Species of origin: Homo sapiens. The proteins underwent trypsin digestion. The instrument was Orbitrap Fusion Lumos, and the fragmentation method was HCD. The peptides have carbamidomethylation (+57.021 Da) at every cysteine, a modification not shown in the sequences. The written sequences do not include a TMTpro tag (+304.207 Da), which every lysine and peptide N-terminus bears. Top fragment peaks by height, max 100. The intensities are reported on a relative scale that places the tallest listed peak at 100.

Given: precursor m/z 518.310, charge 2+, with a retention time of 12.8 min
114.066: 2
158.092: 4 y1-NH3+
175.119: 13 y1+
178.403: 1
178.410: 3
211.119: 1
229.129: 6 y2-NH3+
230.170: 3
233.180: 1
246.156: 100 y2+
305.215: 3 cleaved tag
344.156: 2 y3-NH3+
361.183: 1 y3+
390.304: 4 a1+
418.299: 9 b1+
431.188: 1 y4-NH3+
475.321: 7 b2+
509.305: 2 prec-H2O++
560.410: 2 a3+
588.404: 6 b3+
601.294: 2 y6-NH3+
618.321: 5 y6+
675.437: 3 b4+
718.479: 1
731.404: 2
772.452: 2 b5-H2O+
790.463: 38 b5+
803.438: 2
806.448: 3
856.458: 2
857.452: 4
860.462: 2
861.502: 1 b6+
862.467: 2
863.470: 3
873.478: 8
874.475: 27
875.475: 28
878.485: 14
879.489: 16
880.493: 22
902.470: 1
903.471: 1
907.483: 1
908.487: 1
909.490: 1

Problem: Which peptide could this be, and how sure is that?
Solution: IGLSDAR (prob. 99%)